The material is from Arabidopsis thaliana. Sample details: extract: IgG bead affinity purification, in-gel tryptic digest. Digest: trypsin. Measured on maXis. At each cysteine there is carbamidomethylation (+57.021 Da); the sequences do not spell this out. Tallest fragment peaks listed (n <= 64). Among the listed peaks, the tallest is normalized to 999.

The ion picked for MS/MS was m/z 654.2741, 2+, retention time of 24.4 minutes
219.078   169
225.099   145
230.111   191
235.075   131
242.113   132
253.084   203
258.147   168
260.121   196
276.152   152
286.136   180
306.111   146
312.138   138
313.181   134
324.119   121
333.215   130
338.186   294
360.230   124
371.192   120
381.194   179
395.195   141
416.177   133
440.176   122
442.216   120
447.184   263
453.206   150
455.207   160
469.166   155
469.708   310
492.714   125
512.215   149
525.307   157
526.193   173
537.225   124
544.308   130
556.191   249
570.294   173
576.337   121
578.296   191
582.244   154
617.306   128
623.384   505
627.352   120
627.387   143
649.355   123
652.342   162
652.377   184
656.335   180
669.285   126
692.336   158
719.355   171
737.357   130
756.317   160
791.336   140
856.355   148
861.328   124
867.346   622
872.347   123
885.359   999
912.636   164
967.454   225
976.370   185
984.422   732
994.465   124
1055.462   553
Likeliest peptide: LSHDTDSEVAM[+15.9949]S 0.99
Mods: oxidation on M11
Calculated monoisotopic mass: 1306.5347 Da
Bonds covered: 7 of 11
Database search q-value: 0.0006
From protein: 26S proteasome non-ATPase regulatory subunit 2 homolog A (RPN1A, Q9SIV2)
Residues: 695-706
Protein's organism: Arabidopsis thaliana
Observed mass: 1306.534 Da
Specificity: one end was not made by the enzyme
Ions assigned:
219.078   169 none
225.099   145 none
230.111   191 none
235.075   131 y(2)-H2O
242.113   132 none
253.084   203 y(2)
258.147   168 none
260.121   196 y(3)-CH4SO
276.152   152 none
286.136   180 none
306.111   146 y(3)-H2O
312.138   138 none
313.181   134 none
324.119   121 y(3)
333.215   130 none
338.186   294 b(3)
360.230   124 none
371.192   120 none
381.194   179 none
395.195   141 none
416.177   133 none
440.176   122 none
442.216   120 none
447.184   263 none
453.206   150 b(4)
455.207   160 none
469.166   155 internal HDTD
469.708   310 none
492.714   125 b(9)^2
512.215   149 none
525.307   157 none
526.193   173 none
537.225   124 none
544.308   130 none
556.191   249 none
570.294   173 none
576.337   121 none
578.296   191 none
582.244   154 none
617.306   128 none
623.384   505 none
627.352   120 none
627.387   143 none
649.355   123 none
652.342   162 none
652.377   184 none
656.335   180 none
669.285   126 b(6)
692.336   158 none
719.355   171 none
737.357   130 none
756.317   160 b(7)
791.336   140 y(8)-CH4SO
856.355   148 none
861.328   124 none
867.346   622 b(8)-H2O
872.347   123 none
885.359   999 b(8)
912.636   164 none
967.454   225 none
976.370   185 none
984.422   732 b(9)
994.465   124 none
1055.462   553 b(10)